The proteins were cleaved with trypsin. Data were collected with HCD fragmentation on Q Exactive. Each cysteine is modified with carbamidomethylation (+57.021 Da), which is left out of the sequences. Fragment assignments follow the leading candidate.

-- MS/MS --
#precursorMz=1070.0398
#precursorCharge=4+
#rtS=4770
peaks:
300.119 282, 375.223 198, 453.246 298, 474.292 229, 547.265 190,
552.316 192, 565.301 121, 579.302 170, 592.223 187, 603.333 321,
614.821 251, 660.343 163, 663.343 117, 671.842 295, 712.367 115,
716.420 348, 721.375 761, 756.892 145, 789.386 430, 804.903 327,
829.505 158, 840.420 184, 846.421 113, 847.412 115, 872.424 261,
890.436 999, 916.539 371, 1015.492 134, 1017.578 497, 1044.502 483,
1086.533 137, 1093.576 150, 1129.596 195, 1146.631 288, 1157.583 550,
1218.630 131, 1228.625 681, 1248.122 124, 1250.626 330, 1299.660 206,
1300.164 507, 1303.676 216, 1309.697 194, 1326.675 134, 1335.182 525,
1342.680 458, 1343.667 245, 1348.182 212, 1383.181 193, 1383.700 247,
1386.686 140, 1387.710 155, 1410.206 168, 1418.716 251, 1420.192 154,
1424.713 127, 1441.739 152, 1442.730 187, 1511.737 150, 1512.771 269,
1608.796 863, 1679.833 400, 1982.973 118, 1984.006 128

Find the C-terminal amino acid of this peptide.
It is lysine (K).

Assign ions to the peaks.
y3 375.223, y4 474.292, y5 603.333, y6 716.420, y7 829.505, y8 916.539, y9 1017.578, y10 1146.631, y11 1309.697, y12 1424.713, y13 1511.737, y14 1608.796, y14++ 804.903, y15 1679.833, y15++ 840.420, y18 1982.973, y25++ 1383.181, y26++ 1418.716, b4 547.265, b5 660.343, b6 789.386, b7 890.436, b9 1044.502, b10 1157.583, b10++ 579.302, b11 1228.625, b11++ 614.821, b12 1342.680, b12++ 671.842, b13 1441.739, b13++ 721.375, b14 1512.771, b14++ 756.892, b24++ 1299.660, b25++ 1335.182, b26++ 1383.700, y10-NH3 1129.596, y10-NH3++ 565.301, y26-NH3++ 1410.206, b7-H2O 872.424, b13-H2O++ 712.367, b25-NH3++ 1326.675, internal PSD 300.119, internal PGLAN 453.246, internal PGLANV 552.316, internal PSDYE 592.223, b24++ 13C 1300.164, b13 13C 1442.730

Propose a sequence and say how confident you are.
FRQDIETPGLANVAATVM[+15.9949]NLHGFVAPSDYETSLIEVVEK (confidence 0.98)

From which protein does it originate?
Probable 2,3-bisphosphoglycerate-independent phosphoglycerate mutase 2 (PGM2, Q9M9K1), residues 522 to 560 (not unique: other genes encoding it, 1).

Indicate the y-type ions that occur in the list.
y3, y4, y5, y6, y7, y8, y9, y10, y11, y12, y13, y14, y15, y18, y25 and y26.

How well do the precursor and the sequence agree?
The calculated value is m/z 1070.0413, and the resulting error is -1.4 ppm.

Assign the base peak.
Identity of m/z 890.436: b7 - the first 7 residues (FRQDIET), charge 1+.